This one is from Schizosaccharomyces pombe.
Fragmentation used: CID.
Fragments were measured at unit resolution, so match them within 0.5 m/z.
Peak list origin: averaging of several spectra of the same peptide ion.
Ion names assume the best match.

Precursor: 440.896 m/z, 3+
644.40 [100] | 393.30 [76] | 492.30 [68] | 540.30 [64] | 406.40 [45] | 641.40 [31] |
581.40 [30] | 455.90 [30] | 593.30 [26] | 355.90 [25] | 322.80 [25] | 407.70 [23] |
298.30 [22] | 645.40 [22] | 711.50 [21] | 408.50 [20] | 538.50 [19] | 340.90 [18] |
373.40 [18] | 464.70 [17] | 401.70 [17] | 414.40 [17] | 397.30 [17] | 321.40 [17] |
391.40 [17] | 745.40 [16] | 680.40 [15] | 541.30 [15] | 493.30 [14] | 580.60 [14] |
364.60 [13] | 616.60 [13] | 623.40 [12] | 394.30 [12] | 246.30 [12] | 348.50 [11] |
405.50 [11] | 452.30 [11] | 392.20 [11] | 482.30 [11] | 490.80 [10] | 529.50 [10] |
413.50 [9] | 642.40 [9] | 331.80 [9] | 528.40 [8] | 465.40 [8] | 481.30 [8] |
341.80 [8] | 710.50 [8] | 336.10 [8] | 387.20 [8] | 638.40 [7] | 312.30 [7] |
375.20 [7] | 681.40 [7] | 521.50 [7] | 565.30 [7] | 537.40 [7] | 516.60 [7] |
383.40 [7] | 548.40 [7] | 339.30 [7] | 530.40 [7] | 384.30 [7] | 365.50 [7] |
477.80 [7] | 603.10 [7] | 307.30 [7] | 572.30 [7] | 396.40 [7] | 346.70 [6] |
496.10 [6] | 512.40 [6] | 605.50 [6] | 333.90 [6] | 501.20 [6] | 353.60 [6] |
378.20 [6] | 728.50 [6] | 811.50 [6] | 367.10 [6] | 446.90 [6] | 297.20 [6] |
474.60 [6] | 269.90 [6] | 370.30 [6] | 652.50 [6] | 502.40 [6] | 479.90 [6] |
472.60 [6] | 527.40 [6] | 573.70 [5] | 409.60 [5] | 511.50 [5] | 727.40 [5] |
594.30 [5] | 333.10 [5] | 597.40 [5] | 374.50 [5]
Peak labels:
246.30	y2 +AR
492.30	y4 +VM[Oxidation]
593.30	y5 +T
680.40	y6 +S
340.90	y6++
391.40	y7++ +T
540.30	b5
641.40	b6 +T
321.40	b6++
728.50	b7 +S
538.50	b10++ +TVM[Oxidation]
623.40	b6-H2O
355.90	b7-H2O++
406.40	b8-H2O++
529.50	b10-H2O++
393.30	b4 or y3
455.90	b9-H2O++ or y8-H2O++
464.70	y8++ or b9++
493.30	y4 13C
541.30	b5 13C
594.30	y5 13C
642.40	b6 13C
681.40	y6 13C
First choice: HAALFTSTVM[Oxidation]AR
Estimated confidence: 0.99
Modifications: oxidation on M10 | Formula: C57H93N17O17S | From protein: Thiamine thiazole synthase (thi2, P40998) | Organism: Schizosaccharomyces pombe